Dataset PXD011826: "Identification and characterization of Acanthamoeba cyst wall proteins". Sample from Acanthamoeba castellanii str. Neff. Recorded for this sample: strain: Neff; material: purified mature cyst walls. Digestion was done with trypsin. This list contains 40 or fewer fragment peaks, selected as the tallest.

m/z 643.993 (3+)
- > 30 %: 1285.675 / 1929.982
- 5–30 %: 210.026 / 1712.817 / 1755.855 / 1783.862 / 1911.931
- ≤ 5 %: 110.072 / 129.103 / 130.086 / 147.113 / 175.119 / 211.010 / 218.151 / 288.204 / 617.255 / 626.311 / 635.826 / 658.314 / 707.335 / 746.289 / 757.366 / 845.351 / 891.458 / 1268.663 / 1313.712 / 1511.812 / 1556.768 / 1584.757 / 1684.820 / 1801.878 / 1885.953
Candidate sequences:
  TRDEDEVLSSRPQAQAK - highly likely, 90%
Modified residues: none; Molecular formula: C78H132N26O31; Explained intensity: 20%; Backbone bonds with an ion: 7 of 16; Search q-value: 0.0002; From protein: Glutamine synthetase (ACA1_037020, L8H280); Position in protein: 25-41; Measured neutral mass: 1928.957 Da
Ion assignments: 129.103 is y1-H2O | 130.086 is y1-NH3 | 147.113 is y1 | 218.151 is y2 | 617.255 is b5 | 746.289 is b6 | 757.366 is b13^2 | 845.351 is b7 | 1313.712 is y12 | 1556.768 is a14 | 1584.757 is b14 | 1684.820 is a15 | 1712.817 is b15 | 1755.855 is a16 | 1783.862 is b16